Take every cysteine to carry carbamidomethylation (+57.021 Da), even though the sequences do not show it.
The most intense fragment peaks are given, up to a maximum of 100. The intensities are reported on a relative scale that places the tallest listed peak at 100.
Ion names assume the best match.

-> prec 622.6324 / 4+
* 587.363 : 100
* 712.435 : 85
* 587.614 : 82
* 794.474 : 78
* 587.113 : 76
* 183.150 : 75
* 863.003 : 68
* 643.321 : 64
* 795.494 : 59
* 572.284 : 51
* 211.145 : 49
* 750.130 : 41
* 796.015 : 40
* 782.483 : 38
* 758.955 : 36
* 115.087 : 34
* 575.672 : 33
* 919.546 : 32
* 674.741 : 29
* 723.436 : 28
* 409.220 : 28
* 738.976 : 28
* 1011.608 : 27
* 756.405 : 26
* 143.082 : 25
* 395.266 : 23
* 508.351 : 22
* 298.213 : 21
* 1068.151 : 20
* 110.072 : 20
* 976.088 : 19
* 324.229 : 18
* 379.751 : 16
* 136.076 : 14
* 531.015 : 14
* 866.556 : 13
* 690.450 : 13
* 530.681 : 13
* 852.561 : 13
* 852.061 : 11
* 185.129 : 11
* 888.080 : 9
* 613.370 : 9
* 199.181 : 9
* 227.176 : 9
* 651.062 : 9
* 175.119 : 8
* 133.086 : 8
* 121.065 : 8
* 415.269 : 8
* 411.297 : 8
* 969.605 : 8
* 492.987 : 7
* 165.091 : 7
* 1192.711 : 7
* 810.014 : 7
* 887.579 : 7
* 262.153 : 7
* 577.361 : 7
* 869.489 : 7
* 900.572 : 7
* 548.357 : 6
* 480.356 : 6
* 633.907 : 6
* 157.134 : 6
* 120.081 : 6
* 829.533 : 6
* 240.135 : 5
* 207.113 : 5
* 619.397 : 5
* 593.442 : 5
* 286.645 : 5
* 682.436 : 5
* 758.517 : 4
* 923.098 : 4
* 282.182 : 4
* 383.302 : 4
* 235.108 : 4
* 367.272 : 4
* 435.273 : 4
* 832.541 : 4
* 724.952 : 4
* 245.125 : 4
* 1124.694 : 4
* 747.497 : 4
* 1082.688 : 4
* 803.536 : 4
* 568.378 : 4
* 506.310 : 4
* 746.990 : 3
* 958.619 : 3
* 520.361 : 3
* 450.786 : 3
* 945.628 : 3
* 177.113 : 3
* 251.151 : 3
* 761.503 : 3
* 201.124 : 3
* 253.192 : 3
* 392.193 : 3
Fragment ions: 175.12 y(1) +R | 262.15 y(2) +S | 409.22 y(3) +F | 572.28 y(4) +Y | 286.65 y(4)(2+) | 643.32 y(5) +A | 756.41 y(6) +L | 869.49 y(7) +L | 1192.71 y(10) +PLL | 723.44 y(12)(2+) +PR | 758.96 y(13)(2+) +A | 506.31 y(13)(3+) | 794.47 y(14)(2+) +A | 863.00 y(15)(2+) +H | 575.67 y(15)(3+) | 919.55 y(16)(2+) +L | 613.37 y(16)(3+) | 976.09 y(17)(2+) +L | 651.06 y(17)(3+) | 1011.61 y(18)(2+) +A | 674.74 y(18)(3+) | 1068.15 y(19)(2+) +L | 712.44 y(19)(3+) | 1124.69 y(20)(2+) +L | 750.13 y(20)(3+) | 782.48 y(21)(3+) +P | 587.11 y(21)(4+) | 143.08 b(2) +AA | 240.14 b(3) +P | 900.57 b(9) | 450.79 b(9)(2+) | 810.01 b(16)(2+) | 866.56 b(17)(2+) +L | 923.10 b(18)(2+) +L | 958.62 b(19)(2+) +A | 245.13 y(2)-NH3 | 392.19 y(3)-NH3 | 115.09 a(2) | 157.13 internal LA-CO | 183.15 internal PL-CO | 185.13 internal LA | 199.18 internal LL-CO | 207.11 internal AY-CO | 211.15 internal PL | 227.18 internal LL | 235.11 internal AY | 251.15 internal LH | 282.18 internal APL | 298.21 internal LLA | 324.23 internal PLL | 395.27 internal APLL | 411.30 internal LLAL | 435.27 internal ALLH | 508.35 internal PLLAL | 110.07 imm(H) | 120.08 imm(F) | 136.08 imm(Y) | 587.36 y(21)(4+)+i | 587.61 y(21)(4+)+2i
Best match: AAPLLALLHAAPRPLLLLAYFSR
Probability: 99%
Alternatives: none
Molecular formula: C120H195N31O26; Calculated mass: 2486.4890 Da; Explained intensity: 80%; Precursor neutral mass: 2486.500 Da; Residues whose order the peaks leave open: P12-R13, P14-L16

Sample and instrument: Species sampled: Homo sapiens. The protease here was trypsin. Acquired with HCD fragmentation.